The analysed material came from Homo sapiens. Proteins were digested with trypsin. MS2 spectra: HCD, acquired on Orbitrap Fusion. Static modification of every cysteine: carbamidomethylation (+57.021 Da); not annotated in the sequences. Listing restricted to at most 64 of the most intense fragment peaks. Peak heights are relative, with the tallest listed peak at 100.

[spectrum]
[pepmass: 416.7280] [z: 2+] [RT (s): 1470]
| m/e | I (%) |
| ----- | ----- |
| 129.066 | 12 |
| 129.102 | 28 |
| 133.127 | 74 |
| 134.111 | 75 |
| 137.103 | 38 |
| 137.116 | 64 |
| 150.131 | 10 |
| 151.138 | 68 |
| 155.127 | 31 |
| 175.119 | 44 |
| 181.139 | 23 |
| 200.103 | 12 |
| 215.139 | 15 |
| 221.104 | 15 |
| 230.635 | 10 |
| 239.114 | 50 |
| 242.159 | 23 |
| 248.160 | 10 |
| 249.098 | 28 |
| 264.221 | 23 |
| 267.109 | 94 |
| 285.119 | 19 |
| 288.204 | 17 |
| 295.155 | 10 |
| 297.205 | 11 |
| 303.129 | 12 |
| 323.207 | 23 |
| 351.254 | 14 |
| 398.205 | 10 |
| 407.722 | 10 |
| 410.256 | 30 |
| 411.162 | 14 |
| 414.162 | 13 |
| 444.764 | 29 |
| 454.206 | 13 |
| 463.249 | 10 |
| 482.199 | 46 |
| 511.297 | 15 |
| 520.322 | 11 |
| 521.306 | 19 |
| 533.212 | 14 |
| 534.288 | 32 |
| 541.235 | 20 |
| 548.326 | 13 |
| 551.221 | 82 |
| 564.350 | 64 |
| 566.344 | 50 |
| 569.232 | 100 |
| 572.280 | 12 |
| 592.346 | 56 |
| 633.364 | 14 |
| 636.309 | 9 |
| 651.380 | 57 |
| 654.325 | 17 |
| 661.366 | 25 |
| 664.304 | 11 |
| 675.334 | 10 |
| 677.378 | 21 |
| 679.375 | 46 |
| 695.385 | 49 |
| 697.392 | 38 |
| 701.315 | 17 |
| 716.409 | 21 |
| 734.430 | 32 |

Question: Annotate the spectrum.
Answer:
151.138: y1
264.221: y2
351.254: y3
566.344: y6
695.385: y7
267.109: b2
411.162: b4
482.199: b5
569.232: b6
285.119: b6^2
133.127: y1-H2O
134.111: y1-NH3
677.378: y7-H2O
249.098: b2-H2O
551.221: b6-H2O
664.304: b7-H2O
239.114: a2
454.206: a5
541.235: a6
407.722: precursor-H2O^2
129.066: internal GA
303.129: internal SGAS

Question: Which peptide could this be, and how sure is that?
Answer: HESGASIK[Label:2H(4)] (prob. 99%)